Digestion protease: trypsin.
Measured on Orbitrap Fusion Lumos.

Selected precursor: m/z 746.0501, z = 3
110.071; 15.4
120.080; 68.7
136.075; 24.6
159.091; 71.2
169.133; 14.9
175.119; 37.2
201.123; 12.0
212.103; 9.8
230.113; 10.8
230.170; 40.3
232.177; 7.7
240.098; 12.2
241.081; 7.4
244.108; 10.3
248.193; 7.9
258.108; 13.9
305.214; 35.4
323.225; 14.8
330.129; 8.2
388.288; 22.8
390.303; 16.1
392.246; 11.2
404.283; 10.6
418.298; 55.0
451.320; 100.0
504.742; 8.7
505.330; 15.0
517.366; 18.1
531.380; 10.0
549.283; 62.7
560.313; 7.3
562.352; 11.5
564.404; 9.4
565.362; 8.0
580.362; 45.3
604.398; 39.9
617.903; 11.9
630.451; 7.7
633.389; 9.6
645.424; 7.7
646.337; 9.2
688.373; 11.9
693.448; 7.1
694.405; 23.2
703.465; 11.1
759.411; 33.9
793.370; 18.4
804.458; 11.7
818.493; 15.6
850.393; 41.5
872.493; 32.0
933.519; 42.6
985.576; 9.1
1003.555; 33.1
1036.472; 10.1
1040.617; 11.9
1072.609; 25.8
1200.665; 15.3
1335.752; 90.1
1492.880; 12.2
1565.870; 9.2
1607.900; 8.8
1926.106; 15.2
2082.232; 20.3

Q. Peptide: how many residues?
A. The peptide has 17 residues.

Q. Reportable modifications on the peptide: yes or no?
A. Yes (a TMTpro tag on the N-terminus and oxidation on M4).

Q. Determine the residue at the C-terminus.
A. Arginine, R.

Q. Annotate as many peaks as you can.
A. 159.091 imm. W | 175.119 y1 | 305.214 whole tag | 549.283 b2 | 560.313 y5 | 646.337 b3 | 688.373 y6 | 759.411 y7 | 793.370 b4 | 850.393 b5 | 872.493 y8 | 985.576 y9 | 1036.472 b6 | 1072.609 y10 | 1200.665 y11

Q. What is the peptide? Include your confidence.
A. [TMTpro]-EDPM[Oxidation]GWQSLLAQTVANR (secure, 99%)

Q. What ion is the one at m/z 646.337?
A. At m/z 646.337: b3, corresponding to the first 3 residues (EDP), charge 1+.

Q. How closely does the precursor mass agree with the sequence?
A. The m/z calculates to 746.0499, so the error is +0.3 ppm.

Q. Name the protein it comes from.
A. Anaphase-promoting complex subunit 1 (Anapc1, P53995), residues 1710 to 1726.

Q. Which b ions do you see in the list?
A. b2, b3, b4, b5 and b6.